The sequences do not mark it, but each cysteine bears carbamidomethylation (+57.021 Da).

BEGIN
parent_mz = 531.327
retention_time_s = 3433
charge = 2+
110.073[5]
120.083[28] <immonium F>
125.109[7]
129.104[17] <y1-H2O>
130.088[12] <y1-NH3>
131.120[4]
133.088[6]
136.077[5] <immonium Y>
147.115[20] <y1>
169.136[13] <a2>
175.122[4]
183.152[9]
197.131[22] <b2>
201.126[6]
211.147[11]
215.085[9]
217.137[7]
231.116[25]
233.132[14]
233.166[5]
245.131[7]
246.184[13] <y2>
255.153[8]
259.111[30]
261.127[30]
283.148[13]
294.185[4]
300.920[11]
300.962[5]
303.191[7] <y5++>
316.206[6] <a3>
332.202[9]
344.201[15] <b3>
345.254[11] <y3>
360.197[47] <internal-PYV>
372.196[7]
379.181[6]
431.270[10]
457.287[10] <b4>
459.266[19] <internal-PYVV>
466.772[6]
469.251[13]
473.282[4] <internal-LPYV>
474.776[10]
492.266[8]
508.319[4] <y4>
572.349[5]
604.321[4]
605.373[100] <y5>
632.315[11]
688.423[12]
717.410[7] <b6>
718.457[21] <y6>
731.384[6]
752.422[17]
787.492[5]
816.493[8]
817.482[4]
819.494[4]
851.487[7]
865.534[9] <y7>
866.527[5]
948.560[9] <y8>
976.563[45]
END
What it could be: {"LT(-18.01)FLPYVVK": "high, 90%"}
Mods: dehydration on T2 | Chemical formula: C55H84N10O11 | Theoretical neutral mass: 1060.6321 Da | Matched intensity: 49% | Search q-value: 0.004

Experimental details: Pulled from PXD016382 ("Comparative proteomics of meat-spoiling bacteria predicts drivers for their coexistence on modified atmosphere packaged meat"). The sample: material: bacterial cells; medium: meat simulation medium; time: exponential growth phase. Proteins were cut into peptides with trypsin. MS/MS on Q Exactive HF-X, fragmentation by HCD.